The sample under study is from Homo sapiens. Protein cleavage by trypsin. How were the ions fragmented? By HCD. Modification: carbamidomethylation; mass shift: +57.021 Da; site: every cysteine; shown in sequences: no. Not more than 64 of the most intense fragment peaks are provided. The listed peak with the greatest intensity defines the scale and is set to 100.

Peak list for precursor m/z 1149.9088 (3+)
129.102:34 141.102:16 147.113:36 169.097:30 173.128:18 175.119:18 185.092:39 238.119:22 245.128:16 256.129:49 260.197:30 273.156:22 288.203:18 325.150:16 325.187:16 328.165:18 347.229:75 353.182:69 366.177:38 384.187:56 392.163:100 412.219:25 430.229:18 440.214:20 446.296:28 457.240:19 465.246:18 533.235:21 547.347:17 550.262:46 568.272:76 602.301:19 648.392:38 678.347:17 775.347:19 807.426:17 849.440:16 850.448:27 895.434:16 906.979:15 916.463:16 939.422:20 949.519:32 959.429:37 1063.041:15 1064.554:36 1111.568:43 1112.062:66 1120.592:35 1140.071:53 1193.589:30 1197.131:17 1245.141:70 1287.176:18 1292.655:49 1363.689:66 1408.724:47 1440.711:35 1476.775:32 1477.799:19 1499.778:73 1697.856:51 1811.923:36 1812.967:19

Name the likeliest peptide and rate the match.
1) PSPASQPFM[Oxidation]PIGPPSEPTHLAVEDVSDTTVSLK (secure)

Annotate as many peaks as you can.
129.102 [y1-H2O+], 141.102 [int. PA-CO], 147.113 [y1+], 169.097 [int. PA], 185.092 [b2+], 238.119 [int. SPA-H2O], 245.128 [int. PF], 256.129 [int. SPA], 260.197 [y2+], 325.187 [a4+], 347.229 [y3+], 353.182 [b4+], 384.187 [int. PASQ], 392.163 [int. PFM[Oxidation]], 412.219 [a5+], 440.214 [b5+], 446.296 [y4+], 547.347 [y5+], 550.262 [b6-H2O+], 568.272 [b6+], 602.301 [int. PFM[Oxidation]PI], 648.392 [y6+], 807.426 [y15++], 849.440 [y16-NH3++], 850.448 [y8+], 895.434 [b9-CH4SO+], 949.519 [y9+], 959.429 [b9+], 1063.041 [y20++], 1064.554 [y10+], 1111.568 [y21++], 1112.062 [y21++ M+1], 1140.071 [y22++], 1193.589 [y11+], 1245.141 [y24++], 1292.655 [y12+], 1363.689 [y13+], 1408.724 [y27-CH4SO++], 1440.711 [y27++], 1476.775 [y14+], 1697.856 [y16-NH3+], 1811.923 [y17+]

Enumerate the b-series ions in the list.
b2, b4, b5, b6 and b9.

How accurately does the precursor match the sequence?
The calculated m/z equals 1149.9045; accordingly, the error equals +3.8 ppm.

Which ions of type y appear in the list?
y1, y2, y3, y4, y5, y6, y8, y9, y10, y11, y12, y13, y14, y15, y17, y20, y21, y22, y24 and y27.

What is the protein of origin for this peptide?
Myosin-binding protein C, cardiac-type (MYBPC3, Q14896), residues 857 to 889.